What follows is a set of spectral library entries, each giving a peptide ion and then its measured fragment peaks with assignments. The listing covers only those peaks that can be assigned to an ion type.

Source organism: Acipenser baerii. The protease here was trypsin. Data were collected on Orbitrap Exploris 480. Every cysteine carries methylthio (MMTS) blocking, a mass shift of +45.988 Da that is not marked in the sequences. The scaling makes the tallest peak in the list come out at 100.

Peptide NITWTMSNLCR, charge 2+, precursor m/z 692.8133
• (104.053 10) immonium M
• (159.091 10) immonium W
• (200.139 100) a2
• (211.107 4) b2-17
• (228.134 33) b2
• (311.170 17) b3-18
• (324.117 4) y2
• (329.182 14) b3
• (497.249 5) b4-18
• (551.241 8) y4
• (638.273 22) y5
• (769.316 35) y6
• (870.361 84) y7
• (1056.443 65) y8
Match probability: 99%

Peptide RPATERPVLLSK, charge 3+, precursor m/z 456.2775
• (112.087 7) immonium R-17
• (130.085 43) y1-17
• (147.113 39) y1
• (216.135 14) y2-18
• (356.199 12) b6^2
• (426.246 4) b4
• (502.291 9) b9-17^2
• (555.285 9) b5
• (694.362 11) b6-17
• (791.414 14) b7-17
• (879.514 25) a8
• (907.515 40) b8
• (992.600 88) a9
• (1020.597 100) b9
• (1105.685 95) a10
• (1133.679 75) b10
• (1192.718 49) a11
• (1202.702 19) b11-18
• (1220.711 49) b11
Match probability: 99%

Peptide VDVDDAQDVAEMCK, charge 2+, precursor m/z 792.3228
• (101.070 14) immonium Q
• (147.111 21) y1
• (187.107 72) a2
• (215.103 100) b2
• (330.129 29) int DVD
• (401.167 11) int VDDA
• (430.159 13) int DDAQ
• (627.230 70) y5
• (726.297 41) y6
• (841.325 56) y7
• (969.385 47) y8
• (1270.472 98) y11
Match probability: 99%

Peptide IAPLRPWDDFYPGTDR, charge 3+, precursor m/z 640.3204
• (112.086 4) immonium R-17
• (120.081 29) immonium F
• (136.075 63) immonium Y
• (157.132 34) a2
• (175.116 24) y1
• (185.128 18) b2
• (211.145 4) int PL
• (367.245 9) int PLR
• (371.157 3) int PGTD
• (448.215 15) y4
• (528.240 8) y5-17
• (545.268 100) y5
• (708.328 12) y6
• (765.405 12) int PLRPWD
• (855.398 18) y7
• (970.427 14) y8
• (1064.550 15) b9
• (1211.621 8) b10
• (1368.582 16) y11
Match probability: 99%

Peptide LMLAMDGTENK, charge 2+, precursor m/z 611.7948
• (104.053 14) immonium M
• (217.135 100) a2
• (245.131 64) b2
• (261.154 12) y2
• (548.266 26) y5
• (663.292 29) y6
• (794.334 44) y7
• (865.369 57) y8
• (978.456 70) y9
Match probability: 99%

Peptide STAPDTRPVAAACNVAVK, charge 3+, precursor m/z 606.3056
• (129.101 8) y1-18
• (161.092 12) a2
• (171.076 54) b2-18
• (189.087 12) b2
• (214.118 5) int NV
• (242.115 24) b3-18
• (246.181 11) y2
• (317.219 8) y3
• (335.084 1) int ACN
• (363.116 1) int CNV
• (666.357 3) int PDTRPV
• (750.363 6) y7
• (821.407 5) y8
• (1088.568 5) y11
• (1345.709 56) y13
• (1460.737 25) y14
• (1557.787 100) y15
• (1628.828 29) y16
Match probability: 99%